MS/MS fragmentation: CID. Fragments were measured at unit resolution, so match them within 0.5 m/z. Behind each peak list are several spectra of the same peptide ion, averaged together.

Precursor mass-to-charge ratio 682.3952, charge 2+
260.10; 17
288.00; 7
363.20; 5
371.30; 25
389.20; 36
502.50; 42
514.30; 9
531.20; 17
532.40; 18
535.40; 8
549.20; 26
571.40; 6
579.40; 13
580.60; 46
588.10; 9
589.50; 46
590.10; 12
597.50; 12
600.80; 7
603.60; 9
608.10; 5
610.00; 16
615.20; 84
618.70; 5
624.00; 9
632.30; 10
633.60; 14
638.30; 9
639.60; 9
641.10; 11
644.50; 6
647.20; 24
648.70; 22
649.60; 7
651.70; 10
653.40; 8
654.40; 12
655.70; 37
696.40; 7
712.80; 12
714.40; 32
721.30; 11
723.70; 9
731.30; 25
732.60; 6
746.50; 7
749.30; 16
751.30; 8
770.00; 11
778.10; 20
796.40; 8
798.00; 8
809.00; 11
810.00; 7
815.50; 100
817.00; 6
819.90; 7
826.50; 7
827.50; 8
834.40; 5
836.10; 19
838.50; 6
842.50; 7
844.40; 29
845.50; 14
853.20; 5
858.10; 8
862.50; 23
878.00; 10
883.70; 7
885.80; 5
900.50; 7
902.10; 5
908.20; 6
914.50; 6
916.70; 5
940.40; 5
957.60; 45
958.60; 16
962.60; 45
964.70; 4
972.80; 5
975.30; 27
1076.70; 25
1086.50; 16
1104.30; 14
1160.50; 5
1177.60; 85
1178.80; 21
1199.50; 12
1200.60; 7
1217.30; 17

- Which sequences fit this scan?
  SVTNFTVLLELK
P(correct): 99%

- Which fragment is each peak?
  260.10 y2 or a3
288.00 b3
389.20 y3
502.50 y4
531.20 b5-18
549.20 b5
589.50 y10^2
615.20 y5
632.30 b6-18
696.40 y6-18
714.40 y6
731.30 b7-18
749.30 b7
815.50 y7
834.40 a8
844.40 b8-18
845.50 b8-18+i
862.50 b8
957.60 b9-18
958.60 b9-18+i
962.60 y8
1076.70 y9
1086.50 b10-18
1177.60 y10
1199.50 b11-18

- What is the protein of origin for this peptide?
  Vacuolar protein sorting-associated protein 53 (vps53, P87129), residues 670 to 681.

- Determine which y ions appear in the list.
  y3, y4, y5, y6, y7, y8, y9 and y10.

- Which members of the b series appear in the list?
  b3, b5, b7 and b8.